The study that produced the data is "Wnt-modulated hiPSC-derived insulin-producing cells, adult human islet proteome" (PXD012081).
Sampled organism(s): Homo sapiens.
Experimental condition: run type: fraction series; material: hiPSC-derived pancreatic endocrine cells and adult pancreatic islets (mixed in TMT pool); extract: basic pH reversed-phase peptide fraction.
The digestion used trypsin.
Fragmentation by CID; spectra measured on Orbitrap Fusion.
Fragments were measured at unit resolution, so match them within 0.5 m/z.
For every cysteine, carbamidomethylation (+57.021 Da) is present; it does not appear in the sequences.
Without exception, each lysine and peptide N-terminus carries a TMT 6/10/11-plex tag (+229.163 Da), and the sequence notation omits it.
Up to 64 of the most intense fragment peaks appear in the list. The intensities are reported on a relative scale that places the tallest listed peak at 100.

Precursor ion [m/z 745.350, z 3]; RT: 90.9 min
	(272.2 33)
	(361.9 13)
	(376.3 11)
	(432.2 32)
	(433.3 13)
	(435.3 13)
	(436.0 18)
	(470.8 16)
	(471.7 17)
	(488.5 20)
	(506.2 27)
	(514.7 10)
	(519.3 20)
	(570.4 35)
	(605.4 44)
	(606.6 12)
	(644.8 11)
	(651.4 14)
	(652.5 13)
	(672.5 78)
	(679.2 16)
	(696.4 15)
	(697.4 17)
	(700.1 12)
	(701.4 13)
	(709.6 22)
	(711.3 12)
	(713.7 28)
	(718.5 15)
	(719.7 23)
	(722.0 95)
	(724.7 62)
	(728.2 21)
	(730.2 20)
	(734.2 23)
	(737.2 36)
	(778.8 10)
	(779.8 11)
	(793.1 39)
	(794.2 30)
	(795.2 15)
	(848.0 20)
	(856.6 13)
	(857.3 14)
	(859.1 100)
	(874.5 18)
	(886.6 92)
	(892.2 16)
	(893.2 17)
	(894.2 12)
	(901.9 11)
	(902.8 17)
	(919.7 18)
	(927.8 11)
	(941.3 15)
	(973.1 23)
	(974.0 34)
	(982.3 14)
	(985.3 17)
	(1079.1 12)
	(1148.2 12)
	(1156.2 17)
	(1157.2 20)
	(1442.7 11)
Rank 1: GGPPLAM(+15.99)ASEWVNCSCPR 99%
Chemical formula: C91[13C]4H149N26[15N]O29S3 | Bond coverage: 5 of 17 | From protein: Leucine--tRNA ligase, mitochondrial (LARS2, Q15031) | Order not shown by the fragments: G1-L5, A6-N13, P17-R18
Peaks accounted for: 272.2: y2 +PR, 432.2: y3 +C, 519.3: y4 +S, 679.2: y5 +C, 651.4: b5, 778.8: b13^2, 901.9: b15^2 +CS, 893.2: b15-18^2, 973.1: b16-18^2